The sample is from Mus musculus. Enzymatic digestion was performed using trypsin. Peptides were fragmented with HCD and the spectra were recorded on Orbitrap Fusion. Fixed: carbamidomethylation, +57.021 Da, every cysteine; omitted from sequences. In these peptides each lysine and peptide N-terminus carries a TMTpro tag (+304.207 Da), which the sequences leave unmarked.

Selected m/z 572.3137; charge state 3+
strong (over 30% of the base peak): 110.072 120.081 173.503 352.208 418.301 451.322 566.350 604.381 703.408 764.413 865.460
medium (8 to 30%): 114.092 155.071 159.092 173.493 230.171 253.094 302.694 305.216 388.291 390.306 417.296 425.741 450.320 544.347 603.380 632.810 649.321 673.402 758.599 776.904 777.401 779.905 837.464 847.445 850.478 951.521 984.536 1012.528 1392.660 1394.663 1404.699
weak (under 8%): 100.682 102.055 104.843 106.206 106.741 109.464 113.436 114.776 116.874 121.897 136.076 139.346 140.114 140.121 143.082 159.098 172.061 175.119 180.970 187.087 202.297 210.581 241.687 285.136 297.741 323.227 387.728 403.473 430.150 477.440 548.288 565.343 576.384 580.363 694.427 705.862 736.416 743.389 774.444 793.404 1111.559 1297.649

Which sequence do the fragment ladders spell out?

Since the precursor at m/z 572.3137 has charge 3+, its neutral mass is 1713.919 Da.

Starting from water plus a proton (19.018), the y series reads from the C-terminus:
y1 451.322: +432.304 = K(+304.21)
y2 566.350: +115.028 = D
y3 703.408: +137.058 = H
y4 850.478: +147.070 = F
y5 951.521: +101.043 = T
y6 1111.559: +160.038 = C(+57.02)
y7 1297.649: +186.090 = W
Gap from the last y ion to MH+: 417.28 = L/I with the terminal +304.21

b series, N-terminal residue first, counted from a proton (1.007):
b1 418.301: +417.294 = L/I with the terminal +304.21
b2 604.381: +186.080 = W
b3 764.413: +160.032 = C(+57.02)
b4 865.460: +101.047 = T
b5 1012.528: +147.068 = F
What is left from the last b ion to MH+ less water: 684.39 = a stretch of undetermined residues

LWCTFHDK, calculated mass 1713.916 Da, is the peptide that was matched. Telling L from I takes more than these masses.

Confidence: firm, 99%
Explained peaks:
* 566.350 = y2
* 110.072 = H immonium
* 451.322 = y1
* 418.301 = b1
* 120.081 = F immonium
* 703.408 = y3
* 352.208 = y3 2+
* 604.381 = b2
* 764.413 = b3
* 865.460 = b4
* 159.092 = W immonium
* 1012.528 = b5
* 847.445 = b4-H2O
* 305.216 = cleaved tag
* 850.478 = y4
* 649.321 = y7 2+
* 984.536 = a5
* 253.094 = internal HD
* 632.810 = b7 2+
* 837.464 = a4
* 951.521 = y5
* 390.306 = a1
* 425.741 = y4 2+
* 736.416 = a3
* 1111.559 = y6
* 285.136 = internal FH
* 576.384 = a2
* 1297.649 = y7